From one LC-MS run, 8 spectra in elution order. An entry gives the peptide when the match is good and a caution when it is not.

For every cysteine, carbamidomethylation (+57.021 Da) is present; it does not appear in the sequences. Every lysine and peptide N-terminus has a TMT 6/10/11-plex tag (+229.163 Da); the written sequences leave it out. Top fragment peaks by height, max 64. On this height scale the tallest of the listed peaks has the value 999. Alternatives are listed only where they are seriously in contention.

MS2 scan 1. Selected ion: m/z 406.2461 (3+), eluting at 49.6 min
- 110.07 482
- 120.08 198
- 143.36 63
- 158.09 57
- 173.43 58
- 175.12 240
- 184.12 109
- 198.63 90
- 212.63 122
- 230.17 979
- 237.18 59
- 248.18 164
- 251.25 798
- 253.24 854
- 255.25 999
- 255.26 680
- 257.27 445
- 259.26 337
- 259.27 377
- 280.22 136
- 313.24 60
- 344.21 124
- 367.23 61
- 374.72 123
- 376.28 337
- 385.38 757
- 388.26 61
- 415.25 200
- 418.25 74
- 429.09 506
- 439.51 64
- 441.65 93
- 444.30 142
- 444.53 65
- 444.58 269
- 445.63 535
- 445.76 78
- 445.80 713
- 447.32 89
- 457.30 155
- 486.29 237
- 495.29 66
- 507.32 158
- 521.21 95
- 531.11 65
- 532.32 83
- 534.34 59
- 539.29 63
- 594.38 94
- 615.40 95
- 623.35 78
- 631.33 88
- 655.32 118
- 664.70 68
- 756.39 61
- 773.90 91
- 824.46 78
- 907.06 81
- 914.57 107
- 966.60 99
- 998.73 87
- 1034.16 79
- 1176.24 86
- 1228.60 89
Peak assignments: nothing assigned
ID: unknown

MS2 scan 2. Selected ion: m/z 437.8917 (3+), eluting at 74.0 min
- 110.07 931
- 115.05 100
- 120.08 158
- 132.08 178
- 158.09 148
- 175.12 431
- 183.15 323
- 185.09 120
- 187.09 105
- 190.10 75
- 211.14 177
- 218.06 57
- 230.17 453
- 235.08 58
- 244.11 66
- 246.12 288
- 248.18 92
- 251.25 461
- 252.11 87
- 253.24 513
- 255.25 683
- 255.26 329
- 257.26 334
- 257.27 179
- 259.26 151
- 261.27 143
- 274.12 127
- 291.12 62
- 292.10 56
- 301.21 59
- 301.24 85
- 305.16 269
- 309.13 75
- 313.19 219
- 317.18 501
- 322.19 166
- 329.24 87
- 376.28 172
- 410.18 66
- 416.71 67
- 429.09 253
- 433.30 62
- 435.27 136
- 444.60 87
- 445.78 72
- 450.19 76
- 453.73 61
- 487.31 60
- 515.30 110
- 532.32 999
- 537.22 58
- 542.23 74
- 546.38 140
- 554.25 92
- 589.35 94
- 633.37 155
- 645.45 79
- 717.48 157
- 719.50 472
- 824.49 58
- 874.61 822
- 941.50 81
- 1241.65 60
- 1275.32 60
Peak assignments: nothing assigned
ID: unknown

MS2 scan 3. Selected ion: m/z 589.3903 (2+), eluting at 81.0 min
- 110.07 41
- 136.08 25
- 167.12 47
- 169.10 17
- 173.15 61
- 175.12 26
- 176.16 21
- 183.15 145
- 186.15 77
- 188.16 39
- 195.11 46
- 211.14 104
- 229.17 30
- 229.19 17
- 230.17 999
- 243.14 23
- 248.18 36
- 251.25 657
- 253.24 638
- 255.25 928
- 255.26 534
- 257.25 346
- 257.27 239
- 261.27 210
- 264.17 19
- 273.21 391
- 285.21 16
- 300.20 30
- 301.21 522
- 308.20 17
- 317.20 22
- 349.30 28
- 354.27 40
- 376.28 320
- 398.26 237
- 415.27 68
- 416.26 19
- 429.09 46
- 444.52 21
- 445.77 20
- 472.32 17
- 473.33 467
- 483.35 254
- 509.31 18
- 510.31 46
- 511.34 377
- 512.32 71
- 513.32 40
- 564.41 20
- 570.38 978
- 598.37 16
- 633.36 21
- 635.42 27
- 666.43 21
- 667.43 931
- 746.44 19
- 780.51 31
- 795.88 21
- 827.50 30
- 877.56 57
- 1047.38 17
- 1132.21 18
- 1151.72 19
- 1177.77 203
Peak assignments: 167.12 is internal PP-CO | 183.15 is internal PL-CO | 195.11 is internal PP | 211.14 is internal PL | 230.17 is whole tag | 273.21 is a(1) | 301.21 is b(1) | 308.20 is internal PLP | 376.28 is y(1) | 398.26 is b(2) | 473.33 is y(2) | 483.35 is a(3) | 511.34 is b(3) | 570.38 is y(3) | 667.43 is y(4) | 780.51 is y(5) | 1177.77 is precursor
ID: APLPPPK
Confidence: 90%

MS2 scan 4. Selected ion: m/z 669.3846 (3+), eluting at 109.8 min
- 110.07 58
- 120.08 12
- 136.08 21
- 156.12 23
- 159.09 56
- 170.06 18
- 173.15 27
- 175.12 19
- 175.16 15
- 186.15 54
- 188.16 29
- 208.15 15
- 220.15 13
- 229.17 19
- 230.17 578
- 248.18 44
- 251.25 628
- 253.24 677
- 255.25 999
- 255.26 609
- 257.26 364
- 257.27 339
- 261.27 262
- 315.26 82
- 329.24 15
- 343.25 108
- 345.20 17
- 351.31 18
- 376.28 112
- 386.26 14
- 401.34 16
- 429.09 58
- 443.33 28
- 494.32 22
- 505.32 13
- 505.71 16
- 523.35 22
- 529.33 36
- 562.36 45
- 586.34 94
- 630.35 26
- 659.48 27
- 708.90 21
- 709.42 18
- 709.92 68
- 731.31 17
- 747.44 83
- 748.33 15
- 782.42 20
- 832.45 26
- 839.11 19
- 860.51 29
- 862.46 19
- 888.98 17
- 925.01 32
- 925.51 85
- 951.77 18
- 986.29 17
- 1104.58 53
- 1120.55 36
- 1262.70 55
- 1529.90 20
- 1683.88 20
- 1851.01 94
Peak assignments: 159.09 is imm W | 230.17 is whole tag | 315.26 is a(1) | 343.25 is b(1) | 376.28 is y(1) | 529.33 is b(2) | 562.36 is y(2) | 630.35 is b(6)++ | 747.44 is y(4) | 832.45 is y(9)++ | 862.46 is y(5) | 1120.55 is y(7)
ID: LWKEEDGQWK
Confidence: 85%
Other possibilities: anything else (prob. 15%)

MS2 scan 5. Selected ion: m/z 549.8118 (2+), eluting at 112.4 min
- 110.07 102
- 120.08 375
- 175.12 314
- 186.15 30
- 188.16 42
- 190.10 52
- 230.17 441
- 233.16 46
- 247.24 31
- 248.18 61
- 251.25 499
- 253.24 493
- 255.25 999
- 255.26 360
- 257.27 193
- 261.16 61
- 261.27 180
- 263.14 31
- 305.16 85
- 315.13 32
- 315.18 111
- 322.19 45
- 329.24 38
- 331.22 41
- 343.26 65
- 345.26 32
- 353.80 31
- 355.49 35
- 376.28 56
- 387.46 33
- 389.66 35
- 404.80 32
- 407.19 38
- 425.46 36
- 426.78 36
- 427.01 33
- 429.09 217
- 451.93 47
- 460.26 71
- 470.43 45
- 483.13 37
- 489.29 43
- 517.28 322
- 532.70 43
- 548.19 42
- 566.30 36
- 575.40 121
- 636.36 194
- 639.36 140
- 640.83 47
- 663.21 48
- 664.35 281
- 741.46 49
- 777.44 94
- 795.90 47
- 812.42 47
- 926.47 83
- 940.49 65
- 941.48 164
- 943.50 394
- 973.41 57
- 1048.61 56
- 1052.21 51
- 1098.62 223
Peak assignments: 120.08 is imm F | 175.12 is y(1) | 230.17 is whole tag | 305.16 is y(2)-NH3 | 322.19 is y(2) | 331.22 is b(1) | 460.26 is b(2) | 489.29 is a(3) | 517.28 is b(3) | 636.36 is a(4) | 639.36 is y(5) | 664.35 is b(4) | 777.44 is b(5) | 1098.62 is precursor
ID: TEGFLFR
Confidence: 80%
Other possibilities: anything else (prob. 20%)

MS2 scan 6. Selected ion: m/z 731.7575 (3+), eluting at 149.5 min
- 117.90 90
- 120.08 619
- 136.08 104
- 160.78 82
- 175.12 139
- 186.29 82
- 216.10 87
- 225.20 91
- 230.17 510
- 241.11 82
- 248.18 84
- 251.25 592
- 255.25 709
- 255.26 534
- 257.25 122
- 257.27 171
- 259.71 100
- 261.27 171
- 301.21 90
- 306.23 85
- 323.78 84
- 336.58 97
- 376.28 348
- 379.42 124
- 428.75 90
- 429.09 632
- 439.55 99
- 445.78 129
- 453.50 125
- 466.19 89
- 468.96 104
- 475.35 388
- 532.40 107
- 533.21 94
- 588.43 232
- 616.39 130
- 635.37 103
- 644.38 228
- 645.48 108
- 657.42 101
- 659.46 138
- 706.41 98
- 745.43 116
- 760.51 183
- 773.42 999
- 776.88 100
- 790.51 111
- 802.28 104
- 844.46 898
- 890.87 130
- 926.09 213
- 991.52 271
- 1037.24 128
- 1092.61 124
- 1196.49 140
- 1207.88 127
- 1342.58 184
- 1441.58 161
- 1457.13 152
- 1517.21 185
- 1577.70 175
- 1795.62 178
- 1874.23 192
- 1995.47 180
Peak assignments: 120.08 is imm F | 230.17 is whole tag | 301.21 is b(1) | 376.28 is y(1) | 475.35 is y(2) | 588.43 is y(3) | 616.39 is a(4) | 644.38 is b(4) | 659.46 is y(4) | 745.43 is a(5) | 760.51 is y(5) | 773.42 is b(5) | 844.46 is b(6) | 991.52 is b(7)
ID: ALTEEAFNTQVTALVK
Confidence: 99%

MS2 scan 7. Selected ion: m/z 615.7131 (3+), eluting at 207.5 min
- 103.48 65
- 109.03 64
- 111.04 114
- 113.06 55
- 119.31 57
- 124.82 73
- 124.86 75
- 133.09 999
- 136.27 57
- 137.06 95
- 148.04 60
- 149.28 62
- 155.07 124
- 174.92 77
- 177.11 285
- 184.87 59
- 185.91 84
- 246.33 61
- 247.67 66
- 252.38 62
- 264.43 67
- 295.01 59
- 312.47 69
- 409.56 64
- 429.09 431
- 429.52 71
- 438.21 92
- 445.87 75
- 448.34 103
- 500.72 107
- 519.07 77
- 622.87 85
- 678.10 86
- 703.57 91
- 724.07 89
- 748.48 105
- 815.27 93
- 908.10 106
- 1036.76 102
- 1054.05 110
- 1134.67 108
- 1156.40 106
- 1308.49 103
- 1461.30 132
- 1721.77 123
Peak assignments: nothing assigned
ID: none found

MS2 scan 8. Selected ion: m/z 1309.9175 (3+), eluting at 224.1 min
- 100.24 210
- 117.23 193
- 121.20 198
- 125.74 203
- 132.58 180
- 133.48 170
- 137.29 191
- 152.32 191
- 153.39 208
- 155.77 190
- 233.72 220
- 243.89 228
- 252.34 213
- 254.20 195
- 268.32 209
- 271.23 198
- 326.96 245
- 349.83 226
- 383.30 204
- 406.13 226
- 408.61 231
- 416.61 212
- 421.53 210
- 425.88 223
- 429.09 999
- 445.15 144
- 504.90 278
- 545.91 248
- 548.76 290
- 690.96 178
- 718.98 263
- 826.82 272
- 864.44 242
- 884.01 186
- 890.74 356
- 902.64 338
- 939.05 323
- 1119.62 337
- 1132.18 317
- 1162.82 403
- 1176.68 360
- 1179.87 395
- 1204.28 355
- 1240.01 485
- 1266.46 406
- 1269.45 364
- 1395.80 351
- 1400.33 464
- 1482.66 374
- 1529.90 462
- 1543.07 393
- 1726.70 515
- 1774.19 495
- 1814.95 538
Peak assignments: nothing assigned
ID: no confident match

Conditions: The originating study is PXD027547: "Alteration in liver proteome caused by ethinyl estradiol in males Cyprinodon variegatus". The analysed material came from Cyprinodon variegatus. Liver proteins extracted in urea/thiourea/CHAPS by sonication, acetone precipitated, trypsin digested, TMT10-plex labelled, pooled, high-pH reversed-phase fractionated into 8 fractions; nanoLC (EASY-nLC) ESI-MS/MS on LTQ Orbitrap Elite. Experimental condition: run type: fraction series; material: liver; sex: male; TMT mix: 5 ethinyl estradiol 100 ng/L pools and 5 solvent control (DMSO) pools; time: 7 days exposure. Enzymatic digestion was performed using trypsin. The experiment used LTQ Orbitrap Elite as its mass spectrometer.